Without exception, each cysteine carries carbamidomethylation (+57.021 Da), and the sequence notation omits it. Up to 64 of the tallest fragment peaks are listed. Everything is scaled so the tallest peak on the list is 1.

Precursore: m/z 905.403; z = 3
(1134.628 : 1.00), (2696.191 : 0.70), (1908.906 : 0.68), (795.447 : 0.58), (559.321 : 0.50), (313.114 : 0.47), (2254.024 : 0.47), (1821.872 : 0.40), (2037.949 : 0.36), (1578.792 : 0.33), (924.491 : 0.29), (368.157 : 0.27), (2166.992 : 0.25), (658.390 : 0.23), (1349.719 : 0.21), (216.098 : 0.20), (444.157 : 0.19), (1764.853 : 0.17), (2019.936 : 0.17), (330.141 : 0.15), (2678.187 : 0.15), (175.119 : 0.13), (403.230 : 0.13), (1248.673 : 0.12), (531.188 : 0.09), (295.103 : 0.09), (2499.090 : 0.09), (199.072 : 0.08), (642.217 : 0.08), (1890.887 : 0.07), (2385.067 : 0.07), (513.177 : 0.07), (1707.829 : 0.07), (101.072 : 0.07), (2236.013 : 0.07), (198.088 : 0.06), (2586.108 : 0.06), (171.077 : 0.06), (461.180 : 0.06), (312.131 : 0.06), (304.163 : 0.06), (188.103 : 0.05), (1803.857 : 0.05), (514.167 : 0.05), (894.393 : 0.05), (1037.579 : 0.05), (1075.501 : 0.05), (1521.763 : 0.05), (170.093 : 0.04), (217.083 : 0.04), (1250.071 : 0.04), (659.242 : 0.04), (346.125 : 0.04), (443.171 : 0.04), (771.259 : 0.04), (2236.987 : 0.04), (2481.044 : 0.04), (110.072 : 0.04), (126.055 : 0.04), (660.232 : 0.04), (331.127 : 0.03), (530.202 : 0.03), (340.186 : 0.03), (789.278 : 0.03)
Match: QSNMSEESGGEGGDTNPLEHVGVVER, secure
PTMs: none
Theoretical neutral mass: 2713.1886 Da
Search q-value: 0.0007
Protein: Sodium stibogluconate resistance protein (Tb07.27E10.660, Q57ZF5)
Protein's organism: Trypanosoma brucei
Residues whose order the peaks leave open: Q1-S2, G13-D14, G22-V23
Peak assignments: 1134.628 y10, 1908.906 y19, 795.447 y7, 559.321 y5, 313.114 b3-NH3, 2254.024 y22, 1821.872 y18, 2037.949 y20, 1578.792 y15, 924.491 y8, 2166.992 y21, 658.390 y6, 1349.719 y12, 216.098 b2, 444.157 b4-NH3, 1764.853 y17, 2019.936 y20-H2O, 330.141 b3, 175.119 y1, 403.230 y3, 1248.673 y11, 531.188 b5-NH3, 2499.090 y24, 199.072 b2-NH3, 1890.887 y19-H2O, 2385.067 y23, 1707.829 y16, 101.072 a1, 2236.013 y22-H2O, 198.088 b2-H2O, 461.180 b4, 312.131 b3-H2O, 304.163 y2, 188.103 a2, 1803.857 y18-H2O, 1037.579 y9, 1521.763 y14, 217.083 internal-SE, 659.242 b6-H2O, 346.125 internal-SEE, 443.171 b4-H2O, 2236.987 y22-NH3, 110.072 immonium H, 660.232 b6-NH3, 331.127 internal-DTN, 530.202 b5-H2O, 340.186 internal-PLE, 789.278 b7-NH3

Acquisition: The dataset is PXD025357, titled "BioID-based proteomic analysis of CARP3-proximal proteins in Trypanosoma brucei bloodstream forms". Material from Trypanosoma brucei was analysed. Recorded for this sample: material: cells; time: bloodstream form. The peptides come from proteins digested with trypsin. MS/MS acquired on Q Exactive. Note that fragments of known charge are reported as if singly charged.